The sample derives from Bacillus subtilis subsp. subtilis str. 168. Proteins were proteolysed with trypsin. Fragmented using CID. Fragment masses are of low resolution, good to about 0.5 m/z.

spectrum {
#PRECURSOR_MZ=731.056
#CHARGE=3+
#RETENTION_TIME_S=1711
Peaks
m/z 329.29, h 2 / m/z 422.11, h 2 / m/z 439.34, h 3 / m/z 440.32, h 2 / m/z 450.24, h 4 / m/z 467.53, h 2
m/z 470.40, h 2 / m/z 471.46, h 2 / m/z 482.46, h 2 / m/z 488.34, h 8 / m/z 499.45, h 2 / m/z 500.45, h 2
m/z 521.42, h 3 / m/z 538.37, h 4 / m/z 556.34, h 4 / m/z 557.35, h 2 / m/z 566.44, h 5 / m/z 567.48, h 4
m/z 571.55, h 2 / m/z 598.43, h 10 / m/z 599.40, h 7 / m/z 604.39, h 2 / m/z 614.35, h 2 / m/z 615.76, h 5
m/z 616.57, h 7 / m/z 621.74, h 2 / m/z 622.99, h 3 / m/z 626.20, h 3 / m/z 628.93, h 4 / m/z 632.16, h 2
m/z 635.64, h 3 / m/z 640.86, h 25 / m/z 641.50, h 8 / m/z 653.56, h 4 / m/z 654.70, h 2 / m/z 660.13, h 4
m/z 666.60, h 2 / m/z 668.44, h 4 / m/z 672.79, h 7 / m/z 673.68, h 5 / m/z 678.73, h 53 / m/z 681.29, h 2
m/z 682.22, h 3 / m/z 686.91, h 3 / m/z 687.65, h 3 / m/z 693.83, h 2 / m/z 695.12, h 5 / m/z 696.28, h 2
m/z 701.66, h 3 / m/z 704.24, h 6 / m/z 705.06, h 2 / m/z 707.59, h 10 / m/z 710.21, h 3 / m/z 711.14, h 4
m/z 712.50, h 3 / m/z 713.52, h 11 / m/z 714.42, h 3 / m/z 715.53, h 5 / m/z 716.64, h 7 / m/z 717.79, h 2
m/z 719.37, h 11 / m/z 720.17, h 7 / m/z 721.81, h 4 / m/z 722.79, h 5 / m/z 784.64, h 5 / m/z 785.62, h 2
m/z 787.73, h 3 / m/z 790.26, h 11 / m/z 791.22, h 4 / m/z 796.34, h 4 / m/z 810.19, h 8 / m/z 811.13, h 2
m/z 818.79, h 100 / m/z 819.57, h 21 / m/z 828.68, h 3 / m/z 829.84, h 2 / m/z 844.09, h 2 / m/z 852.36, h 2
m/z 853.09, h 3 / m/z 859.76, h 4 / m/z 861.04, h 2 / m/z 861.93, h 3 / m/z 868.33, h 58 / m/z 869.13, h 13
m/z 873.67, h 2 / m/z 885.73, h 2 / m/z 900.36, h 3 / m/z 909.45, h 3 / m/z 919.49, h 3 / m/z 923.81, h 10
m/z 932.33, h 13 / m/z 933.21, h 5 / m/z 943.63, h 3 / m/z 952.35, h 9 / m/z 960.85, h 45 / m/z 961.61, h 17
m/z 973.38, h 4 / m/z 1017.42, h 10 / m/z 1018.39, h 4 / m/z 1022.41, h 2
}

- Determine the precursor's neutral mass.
  Taking the proton mass 1.00728 off the m/z and then multiplying by 3 gives 2190.146 Da.

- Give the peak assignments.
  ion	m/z
y15 2+	818.79
y16 2+	868.33
y19 3+	678.73
y18 2+	960.85
y18 3+	640.86
y17 2+	932.33
y14 2+	790.26
y20 3+	707.59
y19 2+	1017.42
y5	488.34
b6	556.34

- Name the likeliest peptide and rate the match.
  ASIGQVGNEQHELINIGKAGR
Confidence in the match: 0.99

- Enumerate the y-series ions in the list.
  y5, y14, y15, y16, y17, y18, y19 and y20.

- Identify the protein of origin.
  Large ribosomal subunit protein uL2 (rplB, P42919), residues 190 to 210.